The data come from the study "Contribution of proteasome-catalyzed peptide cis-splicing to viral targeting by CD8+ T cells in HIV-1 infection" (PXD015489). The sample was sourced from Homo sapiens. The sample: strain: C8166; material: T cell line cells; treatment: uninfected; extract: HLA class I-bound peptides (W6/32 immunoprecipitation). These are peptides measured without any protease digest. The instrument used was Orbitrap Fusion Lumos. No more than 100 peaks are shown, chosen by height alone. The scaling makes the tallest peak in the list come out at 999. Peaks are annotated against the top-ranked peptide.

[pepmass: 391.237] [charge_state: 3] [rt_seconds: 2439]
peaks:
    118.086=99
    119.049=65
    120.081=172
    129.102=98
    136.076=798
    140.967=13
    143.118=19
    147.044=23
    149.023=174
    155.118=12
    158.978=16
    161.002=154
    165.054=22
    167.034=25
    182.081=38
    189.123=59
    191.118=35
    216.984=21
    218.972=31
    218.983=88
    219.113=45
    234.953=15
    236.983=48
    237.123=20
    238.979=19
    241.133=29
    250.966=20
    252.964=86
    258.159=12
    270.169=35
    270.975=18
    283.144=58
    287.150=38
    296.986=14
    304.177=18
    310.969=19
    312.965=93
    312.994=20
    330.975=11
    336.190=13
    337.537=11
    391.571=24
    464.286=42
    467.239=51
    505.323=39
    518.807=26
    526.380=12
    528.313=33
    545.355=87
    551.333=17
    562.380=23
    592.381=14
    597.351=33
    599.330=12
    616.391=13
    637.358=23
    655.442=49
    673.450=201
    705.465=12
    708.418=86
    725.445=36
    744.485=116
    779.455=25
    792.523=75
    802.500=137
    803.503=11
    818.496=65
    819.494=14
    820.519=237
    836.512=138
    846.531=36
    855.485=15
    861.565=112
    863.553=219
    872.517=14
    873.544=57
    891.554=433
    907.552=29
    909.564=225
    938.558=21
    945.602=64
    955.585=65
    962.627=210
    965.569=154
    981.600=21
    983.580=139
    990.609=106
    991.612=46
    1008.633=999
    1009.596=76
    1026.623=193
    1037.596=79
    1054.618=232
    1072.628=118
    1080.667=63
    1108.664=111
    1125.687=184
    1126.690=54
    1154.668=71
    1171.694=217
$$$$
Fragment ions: 118.086: y1 +V | 189.123: y2 +A | 336.190: y3 +F | 464.286: y4 +K | 592.381: y5 +K | 705.465: y6 +L | 861.565: y7 +R | 1008.633: y8 +F | 467.239: b3 +YFR | 708.418: b5 +LK | 836.512: b6 +K | 983.580: b7 +F | 1054.618: b8 +A | 818.496: b6-H2O | 965.569: b7-H2O | 1037.596: b8-NH3 | 518.807: b8-H2O++ | 283.144: a2 | 955.585: a7 | 1026.623: a8 | 1171.694: parent | 526.380: internal RLKK | 545.355: internal FRLK | 120.081: imm(F) | 136.076: imm(Y) | 819.494: b6-H2O isotope
First choice: YFRLKKFAV
Posterior probability: 99%
Modifications: none
Calculated monoisotopic mass: 1170.6913 Da
Share of listed intensity explained: 46%
Bonds covered: 8 of 8
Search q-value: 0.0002
Protein: RNA polymerase II-associated protein 3 (RPAP3, Q9H6T3)
Protein's organism: Homo sapiens
Observed mass: 1170.689 Da